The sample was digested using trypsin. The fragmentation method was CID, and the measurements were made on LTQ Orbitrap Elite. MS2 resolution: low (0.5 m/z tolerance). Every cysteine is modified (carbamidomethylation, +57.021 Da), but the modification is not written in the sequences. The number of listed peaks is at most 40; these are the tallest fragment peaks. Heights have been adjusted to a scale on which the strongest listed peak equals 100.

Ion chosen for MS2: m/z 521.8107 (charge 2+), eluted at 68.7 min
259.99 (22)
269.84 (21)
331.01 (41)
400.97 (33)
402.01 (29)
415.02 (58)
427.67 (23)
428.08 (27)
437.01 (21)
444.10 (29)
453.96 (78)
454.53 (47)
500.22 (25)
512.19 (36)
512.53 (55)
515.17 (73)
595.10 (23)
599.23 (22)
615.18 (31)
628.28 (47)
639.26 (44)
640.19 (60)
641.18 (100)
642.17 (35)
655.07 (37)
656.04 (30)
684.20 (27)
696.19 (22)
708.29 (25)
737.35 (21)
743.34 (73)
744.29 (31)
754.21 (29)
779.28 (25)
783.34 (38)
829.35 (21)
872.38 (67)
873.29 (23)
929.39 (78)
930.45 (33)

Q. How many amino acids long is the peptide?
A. A total of 10 residues.

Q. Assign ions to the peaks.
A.
m/z 259.99: y2
m/z 331.01: y3
m/z 415.02: b4
m/z 427.67: y8-18^2
m/z 444.10: y4
m/z 512.53: parent-18^2
m/z 515.17: y5
m/z 599.23: b6
m/z 628.28: y6
m/z 743.34: y7
m/z 744.29: y7+i
m/z 783.34: b8
m/z 872.38: y8
m/z 873.29: y8+i
m/z 929.39: y9
m/z 930.45: y9+i

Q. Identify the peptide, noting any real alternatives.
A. LGEDLALALK
Reliability: confident
Competing matches: none found

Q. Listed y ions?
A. y2, y3, y4, y5, y6, y7, y8 and y9.